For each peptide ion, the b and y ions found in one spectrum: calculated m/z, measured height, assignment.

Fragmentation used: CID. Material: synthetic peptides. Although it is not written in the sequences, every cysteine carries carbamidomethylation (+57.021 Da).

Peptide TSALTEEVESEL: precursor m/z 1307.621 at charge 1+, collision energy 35
576.288   0.02 = y5 / 603.298   0.04 = b6 / 705.330   0.06 = y6 / 732.341   0.11 = b7 / 831.409   0.31 = b8
834.373   0.06 = y7 / 935.420   0.02 = y8 / 960.452   0.65 = b9 / 1047.484   0.33 = b10 / 1048.505   0.07 = y9
1119.542   0.04 = y10 / 1176.527   1.00 = b11

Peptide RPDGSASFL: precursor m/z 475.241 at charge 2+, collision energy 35
254.161   0.05 = b2 / 279.170   0.29 = y2 / 336.159   0.03 = b7++ / 366.202   0.07 = y3 / 369.188   0.02 = b3
409.693   1.00 = b8++ / 426.210   0.02 = b4 / 437.239   0.03 = y4 / 513.242   0.03 = b5 / 584.279   0.16 = b6
671.311   0.50 = b7 / 696.320   0.02 = y7 / 818.379   0.82 = b8

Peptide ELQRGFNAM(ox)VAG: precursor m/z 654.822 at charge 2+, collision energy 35
246.145   0.03 = y3 / 371.193   0.02 = b3 / 393.180   0.06 = y4 / 458.735   0.02 = b8++ / 464.217   0.05 = y5
527.294   0.06 = b4 / 532.253   0.30 = b9++ / 533.759   0.34 = y10++ / 578.260   0.07 = y6 / 581.787   0.68 = b10++
584.315   0.03 = b5 / 590.301   0.07 = y11++ / 617.306   1.00 = b11++ / 725.329   0.01 = y7 / 731.383   0.14 = b6
782.350   0.03 = y8 / 845.426   0.12 = b7 / 916.464   0.13 = b8 / 938.451   0.03 = y9 / 1063.499   0.17 = b9
1066.510   0.05 = y10 / 1162.567   0.03 = b10

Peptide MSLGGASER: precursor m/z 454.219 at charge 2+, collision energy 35
175.119   0.02 = y1 / 219.080   0.29 = b2 / 288.640   0.01 = y6++ / 304.162   0.04 = y2 / 332.164   0.10 = b3
345.182   0.32 = y7++ / 389.185   0.20 = b4 / 391.194   0.16 = y3 / 446.207   0.21 = b5 / 462.231   0.10 = y4
517.244   0.05 = b6 / 519.252   0.40 = y5 / 576.274   1.00 = y6 / 604.276   0.01 = b7 / 689.358   0.90 = y7
733.319   0.01 = b8 / 776.390   0.37 = y8